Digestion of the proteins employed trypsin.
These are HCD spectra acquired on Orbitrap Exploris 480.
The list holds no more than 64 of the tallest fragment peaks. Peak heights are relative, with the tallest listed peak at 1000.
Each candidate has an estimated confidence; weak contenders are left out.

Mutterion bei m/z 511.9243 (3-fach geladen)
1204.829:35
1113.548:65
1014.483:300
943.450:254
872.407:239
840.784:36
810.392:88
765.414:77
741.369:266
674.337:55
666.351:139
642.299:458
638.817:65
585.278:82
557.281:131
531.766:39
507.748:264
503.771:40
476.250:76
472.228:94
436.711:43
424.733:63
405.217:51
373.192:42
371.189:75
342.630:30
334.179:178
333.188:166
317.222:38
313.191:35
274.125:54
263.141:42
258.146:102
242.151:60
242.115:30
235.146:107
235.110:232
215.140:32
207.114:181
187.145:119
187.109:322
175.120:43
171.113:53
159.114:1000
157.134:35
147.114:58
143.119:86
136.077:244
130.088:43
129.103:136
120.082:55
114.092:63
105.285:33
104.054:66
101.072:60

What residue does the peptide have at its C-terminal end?
Arginine, i.e. R.

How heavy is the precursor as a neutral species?
1532.751 Da, from (m/z − 1.00728) × 3.

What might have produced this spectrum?
1. SVAYVAAMVGHDGTR - very strong, 99%

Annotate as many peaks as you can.
y1	175.120
y3	333.188
y5	585.278
y6	642.299
y7	741.369
y7^2+	371.189
y8	872.407
y8^2+	436.711
y9	943.450
y9^2+	472.228
y10	1014.483
y10^2+	507.748
y11	1113.548
y11^2+	557.281
y12^2+	638.817
y13^2+	674.337
b2	187.109
b3	258.146
a2	159.114
int. VA-CO	143.119
int. VA	171.113
int. AY-CO	207.114
int. AY	235.110
int. YV-CO	235.146
int. VAA	242.151
int. YV	263.141
int. AAM	274.125
int. VAY	334.179
int. VAAM	373.192
int. AYVA	405.217
Imm-M	104.054
Imm-Y	136.077

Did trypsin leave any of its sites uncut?
No missed sites.